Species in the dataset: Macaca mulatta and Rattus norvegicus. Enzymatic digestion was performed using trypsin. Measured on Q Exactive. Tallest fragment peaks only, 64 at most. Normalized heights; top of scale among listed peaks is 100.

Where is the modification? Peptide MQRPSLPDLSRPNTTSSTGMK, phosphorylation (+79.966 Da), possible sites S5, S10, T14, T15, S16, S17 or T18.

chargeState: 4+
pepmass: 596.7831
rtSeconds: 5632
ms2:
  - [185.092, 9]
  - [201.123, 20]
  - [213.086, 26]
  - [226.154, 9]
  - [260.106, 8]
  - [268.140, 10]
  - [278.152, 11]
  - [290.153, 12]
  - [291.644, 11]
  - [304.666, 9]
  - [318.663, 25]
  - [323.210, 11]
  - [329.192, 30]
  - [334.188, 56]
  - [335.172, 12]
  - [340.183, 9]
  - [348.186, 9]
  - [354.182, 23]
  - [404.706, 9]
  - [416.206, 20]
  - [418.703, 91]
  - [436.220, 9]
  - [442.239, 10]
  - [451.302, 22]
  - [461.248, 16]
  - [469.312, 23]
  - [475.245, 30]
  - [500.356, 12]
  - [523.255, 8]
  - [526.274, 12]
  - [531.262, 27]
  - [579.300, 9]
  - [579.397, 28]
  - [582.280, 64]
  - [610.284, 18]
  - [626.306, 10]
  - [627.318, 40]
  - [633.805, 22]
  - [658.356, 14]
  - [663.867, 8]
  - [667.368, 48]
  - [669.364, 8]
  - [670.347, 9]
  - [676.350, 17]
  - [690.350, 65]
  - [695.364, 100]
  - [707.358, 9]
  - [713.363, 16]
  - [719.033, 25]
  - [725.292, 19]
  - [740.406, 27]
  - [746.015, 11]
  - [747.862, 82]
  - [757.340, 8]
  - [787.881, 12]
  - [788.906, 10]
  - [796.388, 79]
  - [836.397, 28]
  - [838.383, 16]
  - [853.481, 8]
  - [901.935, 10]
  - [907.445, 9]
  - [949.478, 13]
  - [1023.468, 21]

With the modification at S5, the peptide reads MQRPS[Phospho]LPDLSRPNTTSSTGMK. y13++ at 690.350, y14++ at 747.862 and y15++ at 796.388 will fit S5 but will not fit S10. Putting the modification on S5 matches y13++ at 690.350, y14++ at 747.862 and y15++ at 796.388; putting it on T14 does not. Modification at S5 explains y13++ at 690.350, y14++ at 747.862 and y15++ at 796.388; modification at T15 does not.

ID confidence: firm
Matched peaks:
- b6-H3PO4, 695.364
- y14++, 747.862
- y15++, 796.388
- y13++, 690.350
- b5-H3PO4, 582.280
- y15+++, 531.262
- internal-PD, 213.086
- y12++, 633.805
- y10, 1023.468
- b3, 416.206
- internal-LS, 201.123
- y6, 610.284
- y15-NH3++, 787.881
- y3, 335.172
- b5-H3PO4++, 291.644
- y2, 278.152
- internal-PD-CO, 185.092
- b6-H3PO4++, 348.186
- b8-H3PO4, 907.445
- y4, 436.220
- y5, 523.255
- b2, 260.106